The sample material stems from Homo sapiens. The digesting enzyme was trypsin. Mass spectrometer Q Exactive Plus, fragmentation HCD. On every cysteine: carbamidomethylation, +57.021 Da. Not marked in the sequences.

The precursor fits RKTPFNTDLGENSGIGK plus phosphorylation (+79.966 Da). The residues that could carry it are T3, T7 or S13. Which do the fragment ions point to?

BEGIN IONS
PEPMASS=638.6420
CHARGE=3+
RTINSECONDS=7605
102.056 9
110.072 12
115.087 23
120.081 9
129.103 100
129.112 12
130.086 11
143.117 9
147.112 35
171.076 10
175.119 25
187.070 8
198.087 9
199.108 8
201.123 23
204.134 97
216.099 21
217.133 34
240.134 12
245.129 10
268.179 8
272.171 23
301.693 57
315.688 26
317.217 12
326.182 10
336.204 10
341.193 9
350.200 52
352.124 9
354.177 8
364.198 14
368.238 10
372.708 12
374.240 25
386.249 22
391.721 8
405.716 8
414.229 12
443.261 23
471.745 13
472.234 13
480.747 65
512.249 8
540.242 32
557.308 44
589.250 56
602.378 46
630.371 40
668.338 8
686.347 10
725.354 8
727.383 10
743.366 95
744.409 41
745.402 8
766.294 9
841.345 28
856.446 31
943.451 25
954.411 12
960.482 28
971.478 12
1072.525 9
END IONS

Site = S13; peptide = RKTPFNTDLGENS[+79.9663]GIGK. Putting the modification on S13 matches b8 2+ at 480.747, y8 at 841.345 and b8 at 960.482; putting it on T7 does not. S13 accounts for b8 2+ at 480.747, b5 at 630.371 and b6 at 744.409, which T3 cannot do.

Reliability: 99%
Ions assigned: 102.056 [E immonium], 120.081 [F immonium], 129.103 [y1-H2O], 129.112 [a1], 130.086 [y1-NH3], 147.112 [y1], 187.070 [int(GE)], 198.087 [int(NT-H2O)], 199.108 [int(TP)], 204.134 [y2], 216.099 [int(NT)], 217.133 [int(PF-CO)], 245.129 [int(PF)], 268.179 [b2-NH3], 315.688 [b5 2+], 317.217 [y3], 364.198 [b6-NH3 2+], 368.238 [b3-H2O], 372.708 [b6 2+], 374.240 [y4], 386.249 [b3], 414.229 [b7-H2O 2+], 443.261 [y5-H3PO4], 471.745 [b8-H2O 2+], 472.234 [b8-NH3 2+], 480.747 [b8 2+], 557.308 [y6-H3PO4], 602.378 [a5], 630.371 [b5], 686.347 [y7-H3PO4], 727.383 [b6-NH3], 743.366 [y8-H3PO4], 744.409 [b6], 841.345 [y8], 856.446 [y9-H3PO4], 943.451 [b8-NH3], 954.411 [y9], 960.482 [b8], 971.478 [y10-H3PO4], 1072.525 [y11-H3PO4]